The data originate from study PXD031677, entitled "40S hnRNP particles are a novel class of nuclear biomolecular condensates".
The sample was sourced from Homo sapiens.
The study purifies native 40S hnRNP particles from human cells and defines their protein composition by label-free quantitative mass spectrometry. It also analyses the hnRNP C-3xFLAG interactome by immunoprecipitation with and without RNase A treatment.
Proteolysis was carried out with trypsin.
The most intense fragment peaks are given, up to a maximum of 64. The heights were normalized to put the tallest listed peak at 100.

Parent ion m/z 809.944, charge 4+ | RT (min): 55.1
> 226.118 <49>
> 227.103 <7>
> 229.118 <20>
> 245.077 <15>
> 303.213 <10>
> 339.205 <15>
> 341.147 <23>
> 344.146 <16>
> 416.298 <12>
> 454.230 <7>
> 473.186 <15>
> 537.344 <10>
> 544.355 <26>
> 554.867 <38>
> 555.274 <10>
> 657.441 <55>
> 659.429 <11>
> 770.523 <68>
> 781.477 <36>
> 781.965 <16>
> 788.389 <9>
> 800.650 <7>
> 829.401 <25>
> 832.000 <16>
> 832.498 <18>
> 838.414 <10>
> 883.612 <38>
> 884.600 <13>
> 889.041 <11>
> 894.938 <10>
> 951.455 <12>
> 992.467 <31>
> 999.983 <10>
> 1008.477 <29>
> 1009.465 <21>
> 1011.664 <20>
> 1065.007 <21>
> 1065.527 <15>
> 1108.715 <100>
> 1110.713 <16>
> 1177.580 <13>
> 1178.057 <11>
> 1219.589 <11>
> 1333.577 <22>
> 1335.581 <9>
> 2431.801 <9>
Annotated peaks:
| m/z | ion |
|---|---|
| 303.213 | y2 +KR |
| 416.298 | y3 +L |
| 544.355 | y4 +Q |
| 657.441 | y5 +L |
| 770.523 | y6 +L |
| 883.612 | y7 +I |
| 1011.664 | y8 +Q |
| 1108.715 | y9 +P |
| 554.867 | y9++ |
| 781.477 | y13++ |
| 832.000 | y14++ +T |
| 229.118 | b2 +DL |
| 344.146 | b3 +D |
| 473.186 | b4 +E |
| 829.401 | b7 +LSR |
| 992.467 | b8 +Y |
| 1333.577 | b11 +PED |
| 838.414 | b14++ +KIT |
| 951.455 | b16++ +PE |
| 1008.477 | b17++ +N |
| 1065.007 | b18++ +L |
| 1177.580 | b20++ +PQ |
| 999.983 | b17-NH3++ |
| 226.118 | int. PQ |
| 227.103 | int. PE |
| 245.077 | int. DE |
| 339.205 | int. LPQ |
| 341.147 | int. PEN |
| 454.230 | int. PENL |
| 832.498 | y14++ iso1 |
Sequences that fit:
#1 DLDELSRYPEDKITPENLPQILLQLKR: 99%
Modifications: none
Monoisotopic mass: 3235.7452 Da
Share of listed intensity explained: 81%
Cleavages seen: 18 of 26
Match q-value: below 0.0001
Protein: Matrin-3 (MATR3, P43243)
Taxon: Homo sapiens